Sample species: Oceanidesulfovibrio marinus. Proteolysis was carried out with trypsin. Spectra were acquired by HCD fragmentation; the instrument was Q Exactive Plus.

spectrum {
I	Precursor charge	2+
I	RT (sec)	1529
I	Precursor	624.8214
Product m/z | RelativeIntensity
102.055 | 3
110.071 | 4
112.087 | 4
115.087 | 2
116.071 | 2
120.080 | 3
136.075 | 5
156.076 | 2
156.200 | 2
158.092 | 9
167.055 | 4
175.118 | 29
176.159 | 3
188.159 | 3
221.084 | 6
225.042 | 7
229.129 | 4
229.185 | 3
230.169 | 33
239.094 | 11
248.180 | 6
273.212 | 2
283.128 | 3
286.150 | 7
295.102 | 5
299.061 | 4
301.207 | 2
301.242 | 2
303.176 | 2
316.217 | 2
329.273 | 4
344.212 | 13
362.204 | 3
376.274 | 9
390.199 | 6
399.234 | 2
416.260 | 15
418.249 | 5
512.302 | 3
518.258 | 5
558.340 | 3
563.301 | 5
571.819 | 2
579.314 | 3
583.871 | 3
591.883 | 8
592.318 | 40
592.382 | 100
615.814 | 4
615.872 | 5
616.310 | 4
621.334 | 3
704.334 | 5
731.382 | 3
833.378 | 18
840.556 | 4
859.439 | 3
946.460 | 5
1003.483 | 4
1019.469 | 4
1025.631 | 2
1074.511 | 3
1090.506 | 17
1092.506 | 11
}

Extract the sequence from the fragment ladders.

From precursor m/z 624.8214 and charge 2+, the neutral mass comes to 1247.628 Da.

Start at 19.018 (water plus a proton) and follow the y series from the C-terminus:
y1 175.118: +156.100 = R
y? 303.176: +128.058 = perhaps Q, or A + G (order unknown)
y? 416.260: +113.084 = L/I
y? 731.382: +315.122 = perhaps E + W (order unknown)
y? 859.439: +128.057 = Q
The whole peptide (MH+) lies 389.20 above the last y ion, matching C(+57.02) with the terminal +229.16

Stepping through the b ions from the N-terminus, beginning from a proton (1.007):
b1 390.199: +389.192 = C(+57.02) with the terminal +229.16
b2 518.258: +128.059 = Q
b3 704.334: +186.076 = W
b4 833.378: +129.044 = E
b5 946.460: +113.082 = L/I
b6 1003.483: +57.023 = G
b7 1074.511: +71.028 = A
Remainder from the last b ion to MH+ minus water: 156.11 = R

matched_peptide = [TMT6plex]-C[Carbamidomethyl]QWEIGAR; calculated_mass = 1247.628 Da. Caveat: nothing in these steps tells L from I.

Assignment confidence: 99%
Assignments:
102.055  imm E
112.087  imm R-NH3
158.092  y1-NH3
175.118  y1
229.129  y2-NH3
230.169  whole tag
286.150  y3-NH3
303.176  y3
362.204  a1
390.199  b1
399.234  y4-NH3
416.260  y4
518.258  b2
615.814  precursor-H2O^2+
616.310  precursor-NH3^2+
704.334  b3
731.382  y6
833.378  b4
859.439  y7
946.460  b5
1003.483  b6
1074.511  b7